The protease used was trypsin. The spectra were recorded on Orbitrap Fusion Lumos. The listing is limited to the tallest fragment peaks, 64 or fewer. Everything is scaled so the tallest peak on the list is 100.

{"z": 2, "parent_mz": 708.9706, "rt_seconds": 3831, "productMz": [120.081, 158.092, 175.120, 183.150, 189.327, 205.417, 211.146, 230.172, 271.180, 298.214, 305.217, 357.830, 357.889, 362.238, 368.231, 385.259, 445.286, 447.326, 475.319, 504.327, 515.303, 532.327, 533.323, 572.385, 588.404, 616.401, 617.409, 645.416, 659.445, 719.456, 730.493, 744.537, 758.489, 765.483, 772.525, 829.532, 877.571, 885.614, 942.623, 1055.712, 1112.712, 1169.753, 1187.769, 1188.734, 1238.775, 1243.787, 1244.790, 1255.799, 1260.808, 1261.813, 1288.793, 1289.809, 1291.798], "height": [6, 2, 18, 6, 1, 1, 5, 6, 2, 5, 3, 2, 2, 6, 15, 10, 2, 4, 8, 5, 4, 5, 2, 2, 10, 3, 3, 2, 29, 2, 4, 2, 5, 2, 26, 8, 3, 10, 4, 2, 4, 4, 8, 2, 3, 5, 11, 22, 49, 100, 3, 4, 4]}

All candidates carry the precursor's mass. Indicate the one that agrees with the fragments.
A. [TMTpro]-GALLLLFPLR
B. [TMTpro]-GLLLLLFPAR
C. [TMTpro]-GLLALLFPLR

C, which is [TMTpro]-GLLALLFPLR. Matched fragment ions of the b and y series: 10 for A, 7 for B and 14 for C.

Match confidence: 99%
Explained peaks: [(175.120, "y1"), (385.259, "y3"), (532.327, "y4"), (645.416, "y5"), (758.489, "y6"), (829.532, "y7"), (942.623, "y8"), (1055.712, "y9"), (362.238, "b1"), (475.319, "b2"), (588.404, "b3"), (659.445, "b4"), (772.525, "b5"), (885.614, "b6"), (158.092, "y1-NH3"), (271.180, "y2-NH3"), (368.231, "y3-NH3"), (515.303, "y4-NH3"), (447.326, "a2"), (744.537, "a5"), (298.214, "LLA internal"), (445.286, "ALLF internal"), (120.081, "imm F"), (305.217, "intact tag")]